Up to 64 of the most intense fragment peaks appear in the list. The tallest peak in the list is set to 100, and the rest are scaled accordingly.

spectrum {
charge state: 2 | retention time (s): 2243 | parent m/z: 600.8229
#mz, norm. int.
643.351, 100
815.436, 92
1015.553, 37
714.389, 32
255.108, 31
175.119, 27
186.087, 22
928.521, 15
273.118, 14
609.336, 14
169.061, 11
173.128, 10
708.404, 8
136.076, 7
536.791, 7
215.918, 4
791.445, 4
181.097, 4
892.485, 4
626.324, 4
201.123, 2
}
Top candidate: GQSITAPGSGLGR, probability 0.99
Molecular formula: C49H85N17O18; Error: +4.5 ppm; Observed mass: 1199.631 Da
Interpreted peaks:
- y1 +R, 175.119
- y7, 643.351
- y8 +A, 714.389
- y9 +T, 815.436
- y10 +I, 928.521
- y11 +S, 1015.553
- b2 +GQ, 186.087
- b3 +S, 273.118
- y7-17, 626.324
- b2-17, 169.061
- b3-18, 255.108
- int(SI-28), 173.128
- int(SI), 201.123

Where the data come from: Recorded for this sample: organism: Homo sapiens (ancient); material: dental calculus; extract: demineralized, SP3 protein extraction. Digestion: trypsin. The experiment used Q Exactive as its mass spectrometer.